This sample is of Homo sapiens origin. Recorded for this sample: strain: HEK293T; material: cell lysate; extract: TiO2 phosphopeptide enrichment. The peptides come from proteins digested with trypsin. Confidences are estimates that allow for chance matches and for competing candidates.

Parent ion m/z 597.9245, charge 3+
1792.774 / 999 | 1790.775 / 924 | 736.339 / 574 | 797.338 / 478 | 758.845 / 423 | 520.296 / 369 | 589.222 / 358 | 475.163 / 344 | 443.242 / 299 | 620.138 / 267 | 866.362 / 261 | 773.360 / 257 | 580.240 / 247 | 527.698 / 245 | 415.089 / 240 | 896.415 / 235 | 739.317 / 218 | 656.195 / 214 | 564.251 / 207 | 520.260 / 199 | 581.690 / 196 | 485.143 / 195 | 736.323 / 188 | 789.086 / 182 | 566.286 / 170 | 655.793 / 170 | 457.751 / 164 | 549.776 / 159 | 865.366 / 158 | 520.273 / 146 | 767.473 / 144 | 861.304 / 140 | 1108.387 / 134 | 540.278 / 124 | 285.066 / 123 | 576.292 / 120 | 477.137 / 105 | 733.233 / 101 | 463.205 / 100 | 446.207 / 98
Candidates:
* AQDKPY(ph)IC(cam)TDC(cam)GKR: 90%
Calculated monoisotopic mass: 1790.7481 Da | Bonds covered: 4 of 13 | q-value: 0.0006 | From protein: Zinc finger protein 48 (ZNF48, Q96MX3) | Location: 270-283 | Taxon: Homo sapiens | Precursor neutral mass: 1790.752 Da
Fragment assignments: y6 736.339, y11++ 739.317, y4 520.260, b5 540.278